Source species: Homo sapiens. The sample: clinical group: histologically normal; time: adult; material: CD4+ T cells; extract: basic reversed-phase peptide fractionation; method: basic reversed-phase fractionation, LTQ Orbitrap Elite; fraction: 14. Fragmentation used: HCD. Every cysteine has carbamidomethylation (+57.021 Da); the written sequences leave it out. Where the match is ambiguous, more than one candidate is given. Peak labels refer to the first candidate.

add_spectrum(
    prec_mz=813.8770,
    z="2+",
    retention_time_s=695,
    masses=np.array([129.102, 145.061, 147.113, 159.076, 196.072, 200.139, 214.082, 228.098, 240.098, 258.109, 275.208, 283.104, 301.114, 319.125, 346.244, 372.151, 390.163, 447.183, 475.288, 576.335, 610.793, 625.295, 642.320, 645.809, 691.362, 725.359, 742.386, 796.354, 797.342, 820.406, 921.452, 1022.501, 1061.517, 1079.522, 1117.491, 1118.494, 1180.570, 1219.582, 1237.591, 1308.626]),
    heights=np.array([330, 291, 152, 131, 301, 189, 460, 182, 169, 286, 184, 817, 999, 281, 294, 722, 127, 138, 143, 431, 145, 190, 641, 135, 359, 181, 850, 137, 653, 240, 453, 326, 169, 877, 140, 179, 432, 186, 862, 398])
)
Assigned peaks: 147.11 -> y1 | 275.21 -> y2 | 346.24 -> y3 | 475.29 -> y4 | 576.34 -> y5 | 691.36 -> y6 | 820.41 -> y7 | 921.45 -> y8 | 1022.50 -> y9 | 1079.52 -> y10 | 1180.57 -> y11 | 1237.59 -> y12 | 1308.63 -> y13 | 145.06 -> b1 | 319.13 -> b3 | 390.16 -> b4 | 447.18 -> b5 | 129.10 -> y1-H2O | 1061.52 -> y10-H2O | 1219.58 -> y12-H2O | 645.81 -> y13-H2O^2 | 214.08 -> b2-H2O | 301.11 -> b3-H2O | 372.15 -> b4-H2O | 159.08 -> internal SA | 200.14 -> internal AK
Best match: (+43.01)-TSSAGTGTTEDTEAKK (confidence 99%)
Elemental formula: C63H107N19O31 | Calculated monoisotopic mass: 1625.7380 Da | Precursor error: +0.9 ppm | Matched intensity: 66% | Bond coverage: 14 of 15 | Protein: SAP domain-containing ribonucleoprotein (SARNP, P82979) | Position in protein: 185-200 | Protein's organism: Homo sapiens | Measured neutral mass: 1625.739 Da